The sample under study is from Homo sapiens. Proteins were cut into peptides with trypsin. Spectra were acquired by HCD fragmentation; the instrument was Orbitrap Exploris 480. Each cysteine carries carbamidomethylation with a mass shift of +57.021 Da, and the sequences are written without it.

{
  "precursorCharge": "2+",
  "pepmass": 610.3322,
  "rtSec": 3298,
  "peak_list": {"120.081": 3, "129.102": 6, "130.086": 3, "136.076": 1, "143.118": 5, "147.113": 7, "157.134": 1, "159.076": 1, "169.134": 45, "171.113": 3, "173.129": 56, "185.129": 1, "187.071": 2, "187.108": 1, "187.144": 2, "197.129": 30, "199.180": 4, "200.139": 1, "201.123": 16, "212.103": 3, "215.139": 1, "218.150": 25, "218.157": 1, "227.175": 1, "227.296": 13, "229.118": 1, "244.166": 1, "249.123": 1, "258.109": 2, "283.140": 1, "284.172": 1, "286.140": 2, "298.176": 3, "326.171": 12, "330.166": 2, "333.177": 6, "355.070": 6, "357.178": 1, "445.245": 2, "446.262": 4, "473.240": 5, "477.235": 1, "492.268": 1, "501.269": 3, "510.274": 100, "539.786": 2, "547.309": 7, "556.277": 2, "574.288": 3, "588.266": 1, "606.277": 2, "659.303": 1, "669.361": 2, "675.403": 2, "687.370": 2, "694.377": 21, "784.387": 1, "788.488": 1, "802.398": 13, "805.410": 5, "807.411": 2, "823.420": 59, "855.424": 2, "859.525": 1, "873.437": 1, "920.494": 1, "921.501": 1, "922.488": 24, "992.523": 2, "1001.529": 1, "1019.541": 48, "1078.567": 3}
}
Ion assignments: imm. F 120.081, y1-H2O 129.102, y1-NH3 130.086, y1 147.113, int. DA-CO 159.076, int. PV-CO 169.134, a2 173.129, int. DA 187.071, int. TI-CO 187.144, int. PV 197.129, y2-H2O 200.139, b2 201.123, int. TI 215.139, y2 218.150, int. VE 229.118, int. FT 249.123, b3 298.176, int. PVE 326.171, int. TID 330.166, y3 333.177, y4 446.262, int. PVEF 473.240, int. VEFT 477.235, y9-H2O 2+ 501.269, y9 2+ 510.274, y5 547.309, int. PVEFT 574.288, int. PVEFTI 687.370, y6 694.377, y7-H2O 805.410, y7 823.420, y8 922.488, y9-H2O 1001.529, y9 1019.541
Sequences that fit:
1. SLPVEFTIDAK (confident)
Mods: none | Monoisotopic mass: 1218.6496 Da | Precursor error: +0.2 ppm | Matched intensity: 85% | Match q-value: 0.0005 | Protein: Filamin-A (FLNA, P21333) | Observed mass: 1218.650 Da | Peptide ends: one end was not made by the enzyme | Order not fixed by the main ion series: S1-L2